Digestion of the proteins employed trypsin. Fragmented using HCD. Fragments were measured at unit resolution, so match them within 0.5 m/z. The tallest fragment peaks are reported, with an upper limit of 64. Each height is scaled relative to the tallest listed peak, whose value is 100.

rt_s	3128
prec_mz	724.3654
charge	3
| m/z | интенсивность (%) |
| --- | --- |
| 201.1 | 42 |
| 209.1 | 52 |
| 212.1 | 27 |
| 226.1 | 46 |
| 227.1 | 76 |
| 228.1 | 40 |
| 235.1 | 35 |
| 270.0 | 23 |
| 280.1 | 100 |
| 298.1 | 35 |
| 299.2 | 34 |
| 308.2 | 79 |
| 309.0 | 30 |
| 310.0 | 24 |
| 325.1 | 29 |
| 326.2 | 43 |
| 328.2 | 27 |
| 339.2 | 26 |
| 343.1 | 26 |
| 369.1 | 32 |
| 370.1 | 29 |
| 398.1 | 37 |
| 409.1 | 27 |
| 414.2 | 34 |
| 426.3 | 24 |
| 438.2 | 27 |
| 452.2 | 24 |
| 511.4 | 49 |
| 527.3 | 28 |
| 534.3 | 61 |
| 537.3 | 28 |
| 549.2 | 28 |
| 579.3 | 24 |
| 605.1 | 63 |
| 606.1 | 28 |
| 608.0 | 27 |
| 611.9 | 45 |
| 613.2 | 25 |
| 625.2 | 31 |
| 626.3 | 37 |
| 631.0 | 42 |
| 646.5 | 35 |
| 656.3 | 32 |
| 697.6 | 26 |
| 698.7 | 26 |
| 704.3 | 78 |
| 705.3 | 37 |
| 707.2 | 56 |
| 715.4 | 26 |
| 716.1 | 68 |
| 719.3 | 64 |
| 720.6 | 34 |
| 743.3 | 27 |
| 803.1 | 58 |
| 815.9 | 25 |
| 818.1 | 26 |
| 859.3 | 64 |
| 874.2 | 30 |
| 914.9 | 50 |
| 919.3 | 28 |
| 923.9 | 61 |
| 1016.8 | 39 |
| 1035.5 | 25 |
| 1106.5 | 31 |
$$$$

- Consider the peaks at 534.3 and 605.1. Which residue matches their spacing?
  The spacing of 70.8 matches alanine (A), whose residue mass is 71.0.

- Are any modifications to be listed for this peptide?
  Yes. Modification list: acetylation on the N-terminus.

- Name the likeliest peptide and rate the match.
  {"(ac)-PSVESFELDHNAVVAPYVR": "almost certain"}

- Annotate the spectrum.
  * 704.3 = y6
* 227.1 = b2
* 605.1 = y5
* 923.9 = y16^2+
* 534.3 = y4
* 326.2 = b3
* 1016.8 = y18^2+
* 705.3 = y6 isotope
* 298.1 = a3
* 874.2 = y8
* 606.1 = y5 isotope
* 818.1 = b7
* 452.2 = y12^3+

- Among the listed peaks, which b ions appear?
  b2, b3 and b7.

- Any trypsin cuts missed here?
  Missed sites: 0.